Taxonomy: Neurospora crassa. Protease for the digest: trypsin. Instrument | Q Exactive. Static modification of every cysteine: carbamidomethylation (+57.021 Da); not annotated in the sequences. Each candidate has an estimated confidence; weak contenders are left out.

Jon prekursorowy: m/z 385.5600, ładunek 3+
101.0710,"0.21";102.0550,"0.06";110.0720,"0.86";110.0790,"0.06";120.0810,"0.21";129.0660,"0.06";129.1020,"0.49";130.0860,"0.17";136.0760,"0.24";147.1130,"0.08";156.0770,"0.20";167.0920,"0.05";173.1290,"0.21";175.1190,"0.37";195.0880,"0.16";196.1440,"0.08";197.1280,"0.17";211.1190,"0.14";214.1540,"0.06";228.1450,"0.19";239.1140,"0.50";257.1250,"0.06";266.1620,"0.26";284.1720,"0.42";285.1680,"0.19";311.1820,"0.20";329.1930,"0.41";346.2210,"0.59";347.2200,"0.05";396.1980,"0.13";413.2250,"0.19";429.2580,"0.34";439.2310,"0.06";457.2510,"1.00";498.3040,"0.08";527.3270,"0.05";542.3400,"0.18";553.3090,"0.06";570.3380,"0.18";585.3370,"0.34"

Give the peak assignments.
101.0710 → immonium Q
110.0720 → immonium H
129.1020 → y1-H2O
130.0860 → y1-NH3
147.1130 → y1
211.1190 → b2-NH3
228.1450 → b2
239.1140 → internal-TH
266.1620 → y2-H2O
284.1720 → y2
311.1820 → b3-H2O
329.1930 → b3
429.2580 → a4
439.2310 → internal-SLTH
457.2510 → b4
498.3040 → y4
542.3400 → a5
553.3090 → b5-NH3
570.3380 → b5
585.3370 → y5

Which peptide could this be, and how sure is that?
RATQLSLTHK
Confidence: 99%

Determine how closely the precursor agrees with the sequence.
The calculated m/z equals 385.5595; accordingly, the error equals +1.2 ppm.

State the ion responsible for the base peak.
m/z 457.2510 corresponds to b4, i.e. the first 4 residues (RATQ), charge 1+.

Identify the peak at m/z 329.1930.
m/z 329.1930 is b3: the first 3 residues (RAT), charge 1+.

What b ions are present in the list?
b2, b3, b4 and b5.